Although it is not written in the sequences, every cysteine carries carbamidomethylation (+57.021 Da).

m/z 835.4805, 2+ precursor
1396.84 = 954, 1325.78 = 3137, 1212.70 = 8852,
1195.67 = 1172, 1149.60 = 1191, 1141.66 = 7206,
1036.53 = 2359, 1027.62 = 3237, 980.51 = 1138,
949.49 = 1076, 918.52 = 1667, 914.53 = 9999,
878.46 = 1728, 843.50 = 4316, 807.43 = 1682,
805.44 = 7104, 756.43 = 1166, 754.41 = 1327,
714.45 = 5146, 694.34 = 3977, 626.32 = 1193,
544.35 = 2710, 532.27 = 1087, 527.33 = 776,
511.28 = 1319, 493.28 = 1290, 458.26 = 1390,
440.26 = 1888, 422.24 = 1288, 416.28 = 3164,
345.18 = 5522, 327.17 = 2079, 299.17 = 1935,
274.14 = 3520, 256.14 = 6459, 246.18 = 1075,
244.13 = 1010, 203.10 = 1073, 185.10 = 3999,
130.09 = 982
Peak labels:
m/z 246.18: y2
m/z 544.35: y5
m/z 714.45: y7
m/z 843.50: y8
m/z 914.53: y9
m/z 1027.62: y10
m/z 1141.66: y11
m/z 1212.70: y12
m/z 1325.78: y13
m/z 203.10: b2
m/z 274.14: b3
m/z 345.18: b4
m/z 458.26: b5
m/z 756.43: b8
m/z 130.09: y1-17
m/z 1195.67: y12-17
m/z 440.26: b5-18
m/z 511.28: b6-18
m/z 626.32: b7-17
m/z 244.13: internal TAA
m/z 299.17: internal LAN
Leading candidate: TTAALANLAEGIQGLVK [firm, 99%]
PTMs: none; Cleavages seen: 11 of 16; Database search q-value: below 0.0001; Source protein: Uncharacterized protein (BruAb1_1698, Q57BG7); Position in protein: 285-301

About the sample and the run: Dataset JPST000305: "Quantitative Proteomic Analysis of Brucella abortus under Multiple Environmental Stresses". Taxon: Brucella abortus. The sample: strain: 104-M; material: cells. The enzyme used for digestion was trypsin. The measurements were made on Q Exactive.